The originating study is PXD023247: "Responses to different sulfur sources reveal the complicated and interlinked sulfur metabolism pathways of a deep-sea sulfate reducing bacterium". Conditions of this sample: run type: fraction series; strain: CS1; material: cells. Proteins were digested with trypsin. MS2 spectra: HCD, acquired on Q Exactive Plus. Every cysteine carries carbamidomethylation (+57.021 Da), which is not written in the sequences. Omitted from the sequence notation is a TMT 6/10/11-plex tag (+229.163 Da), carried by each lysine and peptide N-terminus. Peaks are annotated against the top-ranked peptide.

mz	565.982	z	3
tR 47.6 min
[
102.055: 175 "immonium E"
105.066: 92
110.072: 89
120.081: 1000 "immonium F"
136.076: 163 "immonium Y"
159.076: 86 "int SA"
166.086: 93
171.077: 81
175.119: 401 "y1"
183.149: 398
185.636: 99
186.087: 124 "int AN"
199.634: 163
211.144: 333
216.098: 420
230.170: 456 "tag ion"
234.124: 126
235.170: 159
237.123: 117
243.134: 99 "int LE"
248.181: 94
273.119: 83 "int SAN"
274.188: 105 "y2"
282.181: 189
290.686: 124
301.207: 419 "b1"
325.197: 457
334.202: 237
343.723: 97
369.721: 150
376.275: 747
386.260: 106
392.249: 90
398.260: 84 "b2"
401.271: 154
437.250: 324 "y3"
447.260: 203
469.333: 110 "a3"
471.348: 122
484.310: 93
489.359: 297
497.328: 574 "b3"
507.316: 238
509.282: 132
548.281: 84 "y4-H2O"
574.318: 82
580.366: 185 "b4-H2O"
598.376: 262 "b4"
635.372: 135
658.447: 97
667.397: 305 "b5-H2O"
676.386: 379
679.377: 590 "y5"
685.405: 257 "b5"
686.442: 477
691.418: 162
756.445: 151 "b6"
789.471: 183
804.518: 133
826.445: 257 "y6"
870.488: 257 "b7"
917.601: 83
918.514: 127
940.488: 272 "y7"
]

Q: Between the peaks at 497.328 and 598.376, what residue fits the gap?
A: It works out to 101.048, which fits threonine (T) (residue mass 101.048).

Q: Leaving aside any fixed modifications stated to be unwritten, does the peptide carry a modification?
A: No, none.

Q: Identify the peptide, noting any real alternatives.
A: APVTSANFLEYVR (secure, 99%)

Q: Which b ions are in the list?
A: b1, b2, b3, b4, b5, b6 and b7.

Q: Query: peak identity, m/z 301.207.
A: m/z 301.207 is assigned as b1, that is, the first residue (A), charge 1+.